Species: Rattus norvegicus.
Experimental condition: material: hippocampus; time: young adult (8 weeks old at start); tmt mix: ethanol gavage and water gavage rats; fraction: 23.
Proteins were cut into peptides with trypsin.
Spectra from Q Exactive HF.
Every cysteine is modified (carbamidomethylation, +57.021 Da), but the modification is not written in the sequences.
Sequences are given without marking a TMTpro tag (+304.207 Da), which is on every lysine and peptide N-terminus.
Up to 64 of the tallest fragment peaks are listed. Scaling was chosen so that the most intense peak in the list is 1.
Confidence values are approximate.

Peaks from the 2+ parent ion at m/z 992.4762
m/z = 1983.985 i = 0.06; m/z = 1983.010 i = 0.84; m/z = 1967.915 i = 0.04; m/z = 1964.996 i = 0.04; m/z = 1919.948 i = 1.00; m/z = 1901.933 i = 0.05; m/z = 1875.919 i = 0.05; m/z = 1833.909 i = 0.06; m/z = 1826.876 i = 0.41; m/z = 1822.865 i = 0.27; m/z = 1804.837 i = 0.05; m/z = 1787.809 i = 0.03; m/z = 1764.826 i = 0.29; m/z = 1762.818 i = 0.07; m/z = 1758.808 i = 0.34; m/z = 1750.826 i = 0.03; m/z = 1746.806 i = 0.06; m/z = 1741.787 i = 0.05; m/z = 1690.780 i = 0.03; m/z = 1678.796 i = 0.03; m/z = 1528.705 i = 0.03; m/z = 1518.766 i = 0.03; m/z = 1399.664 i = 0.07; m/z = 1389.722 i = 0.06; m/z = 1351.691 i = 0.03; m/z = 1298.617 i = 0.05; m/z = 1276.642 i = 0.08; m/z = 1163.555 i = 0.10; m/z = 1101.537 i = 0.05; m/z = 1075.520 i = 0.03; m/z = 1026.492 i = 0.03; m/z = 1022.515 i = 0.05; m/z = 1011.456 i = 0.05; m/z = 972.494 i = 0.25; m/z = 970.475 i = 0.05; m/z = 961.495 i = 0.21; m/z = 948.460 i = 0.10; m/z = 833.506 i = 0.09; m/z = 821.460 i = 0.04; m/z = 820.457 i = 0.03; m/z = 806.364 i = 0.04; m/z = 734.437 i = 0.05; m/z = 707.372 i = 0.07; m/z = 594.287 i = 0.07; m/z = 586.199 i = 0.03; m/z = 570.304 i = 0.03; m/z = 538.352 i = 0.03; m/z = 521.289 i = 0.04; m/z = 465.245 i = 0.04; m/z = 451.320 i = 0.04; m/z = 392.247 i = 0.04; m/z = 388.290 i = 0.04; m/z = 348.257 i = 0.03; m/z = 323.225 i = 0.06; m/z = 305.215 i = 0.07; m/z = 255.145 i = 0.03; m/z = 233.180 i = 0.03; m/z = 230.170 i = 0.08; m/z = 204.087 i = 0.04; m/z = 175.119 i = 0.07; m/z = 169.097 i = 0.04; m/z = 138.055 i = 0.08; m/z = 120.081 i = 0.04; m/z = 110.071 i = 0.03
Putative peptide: SETGGM[Oxidation]EPGFTFTFR
Certainty: 90%
Molecular formula: C82[13C]7H131N19[15N]2O28S
Calculated mass: 1982.9369 Da
Precursor mass error: +0.5 ppm
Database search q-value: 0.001
Residues the ladder does not order: T3-M6, P8-T11, F12-F14
Peak assignments:
  120.081 immonium F
  175.119 y1
  305.215 cleaved tag
  392.247 b1
  521.289 b2
  570.304 y4
  948.460 b7-CH4SO
  972.494 y8
  1101.537 y9
  1298.617 y12-CH4SO
  1399.664 y13-CH4SO
  1528.705 y14-CH4SO